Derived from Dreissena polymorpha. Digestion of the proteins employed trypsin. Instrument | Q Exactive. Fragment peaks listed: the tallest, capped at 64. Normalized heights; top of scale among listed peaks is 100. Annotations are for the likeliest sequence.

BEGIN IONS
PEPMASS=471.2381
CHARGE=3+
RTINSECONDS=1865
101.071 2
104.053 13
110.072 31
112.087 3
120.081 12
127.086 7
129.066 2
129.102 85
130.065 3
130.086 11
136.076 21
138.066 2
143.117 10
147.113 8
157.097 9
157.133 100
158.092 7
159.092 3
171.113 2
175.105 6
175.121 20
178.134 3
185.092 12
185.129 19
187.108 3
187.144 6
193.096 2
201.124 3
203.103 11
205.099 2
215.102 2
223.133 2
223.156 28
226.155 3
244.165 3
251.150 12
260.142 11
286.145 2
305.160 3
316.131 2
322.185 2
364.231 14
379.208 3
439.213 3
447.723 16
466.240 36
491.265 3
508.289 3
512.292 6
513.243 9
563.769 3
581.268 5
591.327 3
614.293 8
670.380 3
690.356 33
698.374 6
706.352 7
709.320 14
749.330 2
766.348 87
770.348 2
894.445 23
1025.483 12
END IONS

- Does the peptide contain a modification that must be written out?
  Nope.

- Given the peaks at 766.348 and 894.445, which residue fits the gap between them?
  Between the peaks lies a gap of 128.097, matching lysine (K), for which the residue mass is 128.095.

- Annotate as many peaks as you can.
  175.12: y1; 322.19: y2; 379.21: y3; 466.24: y4; 581.27: y5; 709.32: y7; 766.35: y8; 894.45: y9; 447.72: y9^2; 1025.48: y10; 513.24: y10^2; 563.77: y11^2; 614.29: y12^2; 185.13: b2; 158.09: y1-17; 305.16: y2-17; 749.33: y8-17; 439.21: y9-17^2; 157.13: a2; 706.35: parent^2; 101.07: internal-GA-28; 129.07: internal-GA; 185.09: internal-TT-18; 203.10: internal-TT; 260.14: internal-MK; 104.05: M immonium; 112.09: R-17 immonium; 120.08: F immonium

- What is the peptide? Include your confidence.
  AITTMKGGADSGFR, 99%

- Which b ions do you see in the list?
  b2.

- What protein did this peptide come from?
  Actin-modulator (DPMN_121119, A0A9D4GPX7), residues 143 to 156 (other genes whose proteins hold it: 2).

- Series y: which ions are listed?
  y1, y2, y3, y4, y5, y7, y8, y9, y10, y11 and y12.